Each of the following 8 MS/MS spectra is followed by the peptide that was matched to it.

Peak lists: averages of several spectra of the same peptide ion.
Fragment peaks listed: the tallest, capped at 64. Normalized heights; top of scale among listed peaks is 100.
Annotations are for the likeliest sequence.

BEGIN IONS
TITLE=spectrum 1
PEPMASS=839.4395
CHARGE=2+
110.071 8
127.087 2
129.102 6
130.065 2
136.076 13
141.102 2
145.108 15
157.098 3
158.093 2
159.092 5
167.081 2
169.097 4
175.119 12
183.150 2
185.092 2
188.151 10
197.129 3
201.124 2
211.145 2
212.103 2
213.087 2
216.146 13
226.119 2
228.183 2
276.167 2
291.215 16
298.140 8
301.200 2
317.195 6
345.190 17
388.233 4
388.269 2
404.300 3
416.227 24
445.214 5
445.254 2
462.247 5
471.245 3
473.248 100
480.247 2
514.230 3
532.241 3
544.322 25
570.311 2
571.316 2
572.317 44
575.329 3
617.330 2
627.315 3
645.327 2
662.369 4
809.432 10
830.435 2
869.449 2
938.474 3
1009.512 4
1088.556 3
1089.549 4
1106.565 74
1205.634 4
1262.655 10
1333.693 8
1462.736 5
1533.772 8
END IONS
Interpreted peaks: 175.119 -> y1 +R, 276.167 -> y2 +T, 462.247 -> y3 +W, 575.329 -> y4 +I, 662.369 -> y5 +S, 809.432 -> y6 +F, 938.474 -> y7 +E, 1009.512 -> y8 +A, 1106.565 -> y9 +P, 1205.634 -> y10 +V, 1262.655 -> y11 +G, 1333.693 -> y12 +A, 1462.736 -> y13 +E, 216.146 -> b1 +[+144.1021]-A, 345.190 -> b2 +E, 416.227 -> b3 +A, 473.248 -> b4 +G, 572.317 -> b5 +V, 869.449 -> b8 +PAE, 158.093 -> y1-NH3, 1088.556 -> y9-H2O, 188.151 -> a1, 317.195 -> a2, 388.233 -> a3, 445.254 -> a4, 544.322 -> a5, 830.435 -> precursor-H2O++, 129.102 -> GV-CO internal, 141.102 -> PA-CO internal, 157.098 -> GV internal, 169.097 -> PA internal, 197.129 -> VP internal, 201.124 -> SI internal, 298.140 -> PAE internal, 445.214 -> PAEF internal, 532.241 -> PAEFS internal, 645.327 -> PAEFSI internal, 159.092 -> W immonium, 145.108 -> cleaved tag
Top candidate: [+144.1021]-AEAGVPAEFSIWTR
Match confidence: 0.99
Explained intensity: 83%; Order not shown by the fragments: none

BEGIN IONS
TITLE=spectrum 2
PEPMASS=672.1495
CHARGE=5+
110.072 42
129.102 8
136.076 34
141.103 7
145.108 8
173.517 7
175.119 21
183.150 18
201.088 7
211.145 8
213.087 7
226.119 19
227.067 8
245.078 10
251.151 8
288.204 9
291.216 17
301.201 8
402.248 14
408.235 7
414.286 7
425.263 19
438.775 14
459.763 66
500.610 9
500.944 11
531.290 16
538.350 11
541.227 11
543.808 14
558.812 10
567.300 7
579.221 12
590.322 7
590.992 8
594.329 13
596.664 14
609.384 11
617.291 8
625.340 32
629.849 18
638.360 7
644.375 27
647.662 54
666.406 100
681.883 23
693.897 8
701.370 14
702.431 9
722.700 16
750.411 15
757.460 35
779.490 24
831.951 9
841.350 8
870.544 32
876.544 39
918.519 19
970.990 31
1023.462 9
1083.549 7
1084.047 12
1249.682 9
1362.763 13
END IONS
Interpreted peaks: 175.119 -> y1 +R, 288.204 -> y2 +L, 425.263 -> y3 +H, 538.350 -> y4 +I, 609.384 -> y5 +A, 666.406 -> y6 +G, 779.490 -> y7 +L, 876.544 -> y8 +P, 438.775 -> y8++, 402.248 -> b5++, 918.519 -> b6 +D, 459.763 -> b6++, 543.808 -> b8++ +PA, 1249.682 -> b9 +Y, 625.340 -> b9++, 1362.763 -> b10 +L, 681.883 -> b10++, 750.411 -> b11++ +H, 500.610 -> b11+++, 831.951 -> b12++ +Y, 970.990 -> b14++ +YD, 647.662 -> b14+++, 1083.549 -> b17++ +PAG, 722.700 -> b17+++, 408.235 -> y3-NH3, 183.150 -> PL-CO internal, 201.088 -> AE internal, 211.145 -> PL internal, 213.087 -> DP internal, 226.119 -> PAG internal, 227.067 -> ED-H2O internal, 245.078 -> ED internal, 251.151 -> LH internal, 541.227 -> PAGAED internal, 579.221 -> HYYD internal, 110.072 -> H immonium, 136.076 -> Y immonium, 145.108 -> cleaved tag, 500.944 -> b11+++ M+1, 1084.047 -> b17++ M+1
Top candidate: [+144.1021]-FILREDPAYLHYYDPAGAEDPLGAIHLR
Match confidence: 0.99
Explained intensity: 72%; Order not shown by the fragments: F1-E5, P7-A8, Y13-D14, P15-G17, A18-D20

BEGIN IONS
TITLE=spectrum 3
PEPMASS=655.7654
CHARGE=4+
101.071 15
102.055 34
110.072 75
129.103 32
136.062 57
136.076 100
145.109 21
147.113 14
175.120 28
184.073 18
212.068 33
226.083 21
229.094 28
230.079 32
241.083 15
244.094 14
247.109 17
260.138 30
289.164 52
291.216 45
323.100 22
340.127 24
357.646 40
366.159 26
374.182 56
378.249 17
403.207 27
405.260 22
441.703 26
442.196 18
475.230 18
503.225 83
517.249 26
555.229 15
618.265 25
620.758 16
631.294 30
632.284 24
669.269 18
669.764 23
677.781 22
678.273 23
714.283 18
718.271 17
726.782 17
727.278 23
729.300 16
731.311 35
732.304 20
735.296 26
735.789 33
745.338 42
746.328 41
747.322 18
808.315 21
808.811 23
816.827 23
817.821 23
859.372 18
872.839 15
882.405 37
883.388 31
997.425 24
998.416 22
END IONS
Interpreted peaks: 175.120 -> y1 +R, 289.164 -> y2 +N, 403.207 -> y3 +N, 517.249 -> y4 +N, 631.294 -> y5 +N, 745.338 -> y6 +N, 882.405 -> y7 +H, 441.703 -> y7++, 997.425 -> y8 +D, 620.758 -> y10++ +NE, 677.781 -> y11++ +N, 735.296 -> y12++ +D, 816.827 -> y13++ +Y, 260.138 -> b1 +[+144.1021]-D, 374.182 -> b2 +N, 503.225 -> b3 +E, 731.311 -> b5 +NN, 859.372 -> b6 +Q, 555.229 -> y9-NH3++, 669.269 -> y11-NH3++, 726.782 -> y12-NH3++, 808.315 -> y13-NH3++, 872.839 -> y14-NH3++, 714.283 -> b5-NH3, 475.230 -> a3, 226.083 -> NE-H2O internal, 229.094 -> NN internal, 230.079 -> DN internal, 244.094 -> NE internal, 366.159 -> HNN internal, 101.071 -> Q immonium, 102.055 -> E immonium, 110.072 -> H immonium, 136.076 -> Y immonium, 145.109 -> cleaved tag, 669.764 -> y11-NH3++ M+1, 678.273 -> y11++ M+1, 727.278 -> y12-NH3++ M+1, 732.304 -> b5 M+1, 735.789 -> y12++ M+1, 808.811 -> y13-NH3++ M+1, 998.416 -> y8 M+1
Top candidate: [+144.1021]-DNENNQEYDNNEDHNNNNNR
Match confidence: 0.99
Explained intensity: 69%; Order not shown by the fragments: N11-E12

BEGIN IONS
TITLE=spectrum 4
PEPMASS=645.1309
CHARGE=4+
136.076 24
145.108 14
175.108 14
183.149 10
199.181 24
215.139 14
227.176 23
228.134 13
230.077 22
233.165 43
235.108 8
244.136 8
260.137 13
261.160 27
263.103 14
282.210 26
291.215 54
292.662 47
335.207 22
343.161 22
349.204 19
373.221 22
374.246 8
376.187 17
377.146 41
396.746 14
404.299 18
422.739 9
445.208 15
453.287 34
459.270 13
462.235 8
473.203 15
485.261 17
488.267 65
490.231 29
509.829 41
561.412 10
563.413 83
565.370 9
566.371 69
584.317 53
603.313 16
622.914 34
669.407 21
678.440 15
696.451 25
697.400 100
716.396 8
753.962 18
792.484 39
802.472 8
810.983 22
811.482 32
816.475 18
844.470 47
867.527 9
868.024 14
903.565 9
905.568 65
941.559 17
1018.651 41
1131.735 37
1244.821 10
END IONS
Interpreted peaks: 291.215 -> y1 +K[+144.1021], 563.413 -> y2 +K[+144.1021], 282.210 -> y2++, 678.440 -> y3 +D, 792.484 -> y4 +N, 396.746 -> y4++, 905.568 -> y5 +L, 453.287 -> y5++, 1018.651 -> y6 +I, 509.829 -> y6++, 1131.735 -> y7 +L, 566.371 -> y7++, 1244.821 -> y8 +I, 622.914 -> y8++, 696.451 -> y9++ +F, 753.962 -> y10++ +D, 810.983 -> y11++ +N, 867.527 -> y12++ +I, 260.137 -> b1 +[+144.1021]-D, 373.221 -> b2 +I, 584.317 -> b4 +NP, 697.400 -> b5 +L, 844.470 -> b6 +F, 802.472 -> y11-NH3++, 459.270 -> a3, 669.407 -> a5, 816.475 -> a6, 199.181 -> IL-CO internal, 227.176 -> IL internal, 228.134 -> IN internal, 230.077 -> ND internal, 233.165 -> LF-CO internal, 235.108 -> DF-CO internal, 261.160 -> LF internal, 263.103 -> DF internal, 343.161 -> IND internal, 374.246 -> LFI internal, 376.187 -> DFI internal, 377.146 -> NDF internal, 490.231 -> FIND internal, 145.108 -> cleaved tag, 811.482 -> y11++ M+1, 868.024 -> y12++ M+1
Top candidate: [+144.1021]-DINPLFINDFILILNDK[+144.1021]K[+144.1021]
Match confidence: 0.99
Explained intensity: 78%; Order not shown by the fragments: N3-P4

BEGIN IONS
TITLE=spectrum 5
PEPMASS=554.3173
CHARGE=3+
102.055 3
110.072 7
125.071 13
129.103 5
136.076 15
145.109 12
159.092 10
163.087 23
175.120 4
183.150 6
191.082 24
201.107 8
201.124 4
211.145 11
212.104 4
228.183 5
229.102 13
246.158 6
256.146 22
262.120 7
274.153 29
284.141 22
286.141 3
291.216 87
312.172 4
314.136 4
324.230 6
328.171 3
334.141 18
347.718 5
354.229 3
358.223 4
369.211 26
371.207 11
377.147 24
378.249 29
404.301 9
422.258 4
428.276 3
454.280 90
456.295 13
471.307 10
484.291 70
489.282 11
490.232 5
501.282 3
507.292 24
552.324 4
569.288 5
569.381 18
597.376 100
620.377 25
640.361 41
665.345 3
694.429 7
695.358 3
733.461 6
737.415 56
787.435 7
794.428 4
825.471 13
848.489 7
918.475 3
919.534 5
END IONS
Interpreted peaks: 291.216 -> y1 +K[+144.1021], 454.280 -> y2 +Y, 640.361 -> y3 +W, 737.415 -> y4 +P, 369.211 -> y4++, 274.153 -> b1 +[+144.1021]-E, 371.207 -> b2 +P, 484.291 -> b3 +L, 597.376 -> b4 +I, 694.429 -> b5 +P, 825.471 -> b6 +M, 312.172 -> y3-NH3++, 246.158 -> a1, 456.295 -> a3, 569.381 -> a4, 183.150 -> PL-CO internal, 201.107 -> PM-CO internal, 211.145 -> PL internal, 229.102 -> PM internal, 256.146 -> PW-CO internal, 284.141 -> PW internal, 324.230 -> PLI internal, 328.171 -> PMV internal, 552.324 -> PLIPM internal, 102.055 -> E immonium, 136.076 -> Y immonium, 159.092 -> W immonium, 145.109 -> cleaved tag
Top candidate: [+144.1021]-EPLIPMVPWYK[+144.1021]
Match confidence: 0.99
Explained intensity: 69%; Order not shown by the fragments: none

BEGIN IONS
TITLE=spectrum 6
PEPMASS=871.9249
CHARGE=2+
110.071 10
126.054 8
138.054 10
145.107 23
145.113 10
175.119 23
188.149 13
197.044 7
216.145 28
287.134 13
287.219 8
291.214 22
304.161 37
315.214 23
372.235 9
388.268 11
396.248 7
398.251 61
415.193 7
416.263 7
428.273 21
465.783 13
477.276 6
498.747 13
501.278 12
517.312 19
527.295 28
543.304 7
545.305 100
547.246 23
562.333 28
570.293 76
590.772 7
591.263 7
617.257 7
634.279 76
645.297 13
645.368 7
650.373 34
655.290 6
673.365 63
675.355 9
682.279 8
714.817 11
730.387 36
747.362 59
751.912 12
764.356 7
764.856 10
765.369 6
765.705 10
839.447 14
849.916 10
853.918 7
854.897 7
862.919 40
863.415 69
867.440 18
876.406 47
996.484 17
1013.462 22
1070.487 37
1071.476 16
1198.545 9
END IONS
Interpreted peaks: 175.119 -> y1 +R, 304.161 -> y2 +E, 547.246 -> y4 +NE, 634.279 -> y5 +S, 747.362 -> y6 +L, 876.406 -> y7 +E, 1013.462 -> y8 +H, 1070.487 -> y9 +G, 1198.545 -> y10 +Q, 714.817 -> y12++ +TE, 764.356 -> y13++ +V, 216.145 -> b1 +[+144.1021]-A, 315.214 -> b2 +V, 416.263 -> b3 +T, 545.305 -> b4 +E, 673.365 -> b5 +Q, 730.387 -> b6 +G, 867.440 -> b7 +H, 996.484 -> b8 +E, 498.747 -> b8++, 287.134 -> y2-NH3, 415.193 -> y3-H2O, 617.257 -> y5-NH3, 590.772 -> y10-H2O++, 591.263 -> y10-NH3++, 655.290 -> y11-H2O++, 398.251 -> b3-H2O, 527.295 -> b4-H2O, 188.149 -> a1, 287.219 -> a2, 388.268 -> a3, 517.312 -> a4, 645.368 -> a5, 839.447 -> a7, 862.919 -> precursor-H2O++, 863.415 -> precursor-NH3++, 110.071 -> H immonium, 145.107 -> cleaved tag, 764.856 -> y13++ M+1, 765.369 -> y13++ M+2, 1071.476 -> y9 M+1
Top candidate: [+144.1021]-AVTEQGHELSNEER
Match confidence: 0.99
Explained intensity: 75%; Order not shown by the fragments: N11-E12

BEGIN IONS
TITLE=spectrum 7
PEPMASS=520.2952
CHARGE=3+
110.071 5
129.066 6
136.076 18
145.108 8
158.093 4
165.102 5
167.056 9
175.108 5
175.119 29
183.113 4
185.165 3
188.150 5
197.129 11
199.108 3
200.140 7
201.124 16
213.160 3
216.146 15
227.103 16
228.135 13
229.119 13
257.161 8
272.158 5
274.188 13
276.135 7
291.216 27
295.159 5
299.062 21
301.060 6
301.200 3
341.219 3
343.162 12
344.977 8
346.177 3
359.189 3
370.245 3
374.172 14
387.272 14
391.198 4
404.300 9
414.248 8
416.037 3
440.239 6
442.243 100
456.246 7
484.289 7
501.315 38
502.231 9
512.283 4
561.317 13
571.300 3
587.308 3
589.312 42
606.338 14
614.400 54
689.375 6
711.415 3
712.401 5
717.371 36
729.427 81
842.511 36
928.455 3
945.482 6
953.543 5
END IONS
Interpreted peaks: 175.119 -> y1 +R, 274.188 -> y2 +V, 387.272 -> y3 +I, 501.315 -> y4 +N, 614.400 -> y5 +L, 729.427 -> y6 +D, 842.511 -> y7 +I, 216.146 -> b1 +[+144.1021]-A, 442.243 -> b3 +PE, 589.312 -> b4 +F, 717.371 -> b5 +Q, 945.482 -> b7 +ID, 158.093 -> y1-NH3, 257.161 -> y2-NH3, 370.245 -> y3-NH3, 484.289 -> y4-NH3, 711.415 -> y6-H2O, 712.401 -> y6-NH3, 953.543 -> y8-NH3, 571.300 -> b4-H2O, 928.455 -> b7-NH3, 188.150 -> a1, 414.248 -> a3, 561.317 -> a4, 689.375 -> a5, 185.165 -> IV-CO internal, 199.108 -> PE-CO internal, 200.140 -> LN-CO internal, 201.124 -> ID-CO internal, 213.160 -> IV internal, 227.103 -> PE internal, 228.135 -> LN internal, 229.119 -> ID internal, 276.135 -> FQ internal, 341.219 -> LNI internal, 343.162 -> DLN internal, 374.172 -> PEF internal, 456.246 -> IDLN internal, 502.231 -> PEFQ internal, 145.108 -> cleaved tag
Top candidate: [+144.1021]-APEFQIDLNIVR
Match confidence: 0.99
Explained intensity: 78%; Order not shown by the fragments: P2-E3

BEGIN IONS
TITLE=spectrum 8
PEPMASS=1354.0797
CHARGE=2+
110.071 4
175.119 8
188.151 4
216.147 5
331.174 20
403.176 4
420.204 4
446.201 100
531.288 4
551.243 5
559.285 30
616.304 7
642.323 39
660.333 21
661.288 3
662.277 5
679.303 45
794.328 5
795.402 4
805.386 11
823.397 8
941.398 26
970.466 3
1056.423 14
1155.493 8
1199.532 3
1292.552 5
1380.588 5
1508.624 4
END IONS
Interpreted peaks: 175.119 -> y1 +R, 420.204 -> y3 +NM, 551.243 -> y4 +M, 679.303 -> y5 +Q, 794.328 -> y6 +D, 941.398 -> y7 +F, 1056.423 -> y8 +D, 1155.493 -> y9 +V, 1292.552 -> y10 +H, 1508.624 -> y12 +ES, 216.147 -> b1 +[+144.1021]-A, 331.174 -> b2 +D, 446.201 -> b3 +D, 559.285 -> b4 +L, 660.333 -> b5 +T, 823.397 -> b6 +Y, 970.466 -> b7 +F, 1199.532 -> b9 +ND, 403.176 -> y3-NH3, 662.277 -> y5-NH3, 642.323 -> b5-H2O, 805.386 -> b6-H2O, 188.151 -> a1, 531.288 -> a4, 795.402 -> a6, 110.071 -> H immonium
Top candidate: [+144.1021]-ADDLTYFNDESHVDFDQMNMR
Match confidence: 0.99
Explained intensity: 96%; Taxon: Plasmodium falciparum; Order not shown by the fragments: N8-D9, E10-S11, N19-M20

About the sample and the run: The sample was sourced from Plasmodium falciparum. Fragmentation mode: HCD.